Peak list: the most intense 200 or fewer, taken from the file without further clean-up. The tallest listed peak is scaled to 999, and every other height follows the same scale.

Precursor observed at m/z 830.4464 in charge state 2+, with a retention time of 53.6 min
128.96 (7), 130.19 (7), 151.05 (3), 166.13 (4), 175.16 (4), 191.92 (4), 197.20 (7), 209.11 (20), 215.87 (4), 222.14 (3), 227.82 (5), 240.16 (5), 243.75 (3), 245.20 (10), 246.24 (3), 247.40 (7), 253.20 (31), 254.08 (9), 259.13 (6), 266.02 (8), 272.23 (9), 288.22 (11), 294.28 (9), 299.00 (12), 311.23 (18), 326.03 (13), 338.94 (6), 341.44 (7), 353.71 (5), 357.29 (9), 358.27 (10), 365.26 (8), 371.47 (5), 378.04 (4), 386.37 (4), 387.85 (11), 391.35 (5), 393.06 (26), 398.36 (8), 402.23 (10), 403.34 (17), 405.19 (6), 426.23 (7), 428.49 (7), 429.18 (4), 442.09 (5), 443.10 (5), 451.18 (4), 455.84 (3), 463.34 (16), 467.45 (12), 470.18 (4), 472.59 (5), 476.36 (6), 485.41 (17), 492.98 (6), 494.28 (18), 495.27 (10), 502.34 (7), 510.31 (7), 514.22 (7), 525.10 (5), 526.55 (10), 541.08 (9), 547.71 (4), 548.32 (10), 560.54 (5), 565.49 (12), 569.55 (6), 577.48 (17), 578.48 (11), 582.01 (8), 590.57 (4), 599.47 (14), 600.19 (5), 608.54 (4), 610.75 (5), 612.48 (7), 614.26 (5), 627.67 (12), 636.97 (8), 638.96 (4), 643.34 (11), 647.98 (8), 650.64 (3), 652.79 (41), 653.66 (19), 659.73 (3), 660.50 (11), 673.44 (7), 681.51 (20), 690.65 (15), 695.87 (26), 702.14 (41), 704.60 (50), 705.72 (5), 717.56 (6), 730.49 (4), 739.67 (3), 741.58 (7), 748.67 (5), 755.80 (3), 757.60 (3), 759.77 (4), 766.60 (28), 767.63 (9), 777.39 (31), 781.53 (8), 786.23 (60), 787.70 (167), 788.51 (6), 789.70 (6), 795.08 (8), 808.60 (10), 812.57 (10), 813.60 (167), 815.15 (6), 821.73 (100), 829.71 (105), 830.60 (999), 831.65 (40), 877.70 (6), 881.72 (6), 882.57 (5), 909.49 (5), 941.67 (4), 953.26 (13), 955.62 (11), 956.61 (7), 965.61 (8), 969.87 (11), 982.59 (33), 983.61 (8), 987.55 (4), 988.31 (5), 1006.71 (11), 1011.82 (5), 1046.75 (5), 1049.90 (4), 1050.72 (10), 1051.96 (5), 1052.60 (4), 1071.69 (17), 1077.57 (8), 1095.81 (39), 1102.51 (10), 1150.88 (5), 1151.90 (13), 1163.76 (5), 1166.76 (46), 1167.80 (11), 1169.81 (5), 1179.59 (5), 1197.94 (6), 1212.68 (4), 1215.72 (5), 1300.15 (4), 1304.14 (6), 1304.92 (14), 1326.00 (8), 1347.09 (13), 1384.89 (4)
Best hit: EKVHALTDRFPIYA, almost certain
Elemental formula: C77H118N20O21
Monoisotopic mass: 1658.8780 Da
Intensity explained: 19%
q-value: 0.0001
Protein match: Serine hydroxymethyltransferase (glyA, A9VYW6)
Position in protein: 421-434
Species: Methylorubrum extorquens
Precursor neutral mass: 1658.878 Da
Ions assigned: 253.20 is y2, 463.34 is y4, 766.60 is y6, 982.59 is y8, 1095.81 is y9, 1166.76 is y10, 652.79 is y11++, 702.14 is y12++, 357.29 is b3, 494.28 is b4, 565.49 is b5, 1050.72 is b9, 599.47 is b10++, 704.60 is b12++, 786.23 is b13++, 240.16 is b2-H2O, 476.36 is b4-H2O, 660.50 is b6-H2O, 821.73 is p-H2O++, 767.63 is y6 isotope, 983.61 is y8 isotope, 1167.80 is y10 isotope

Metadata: Source species: Methylorubrum extorquens PA1. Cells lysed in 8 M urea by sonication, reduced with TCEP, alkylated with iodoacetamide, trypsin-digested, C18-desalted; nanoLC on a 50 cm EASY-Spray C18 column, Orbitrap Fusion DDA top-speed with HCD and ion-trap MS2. The sample: strain: PA1; material: bacterial cells. Digestion was done with trypsin. Fragmentation by HCD; spectra measured on Orbitrap Fusion. Fragment tolerance: 0.5 m/z.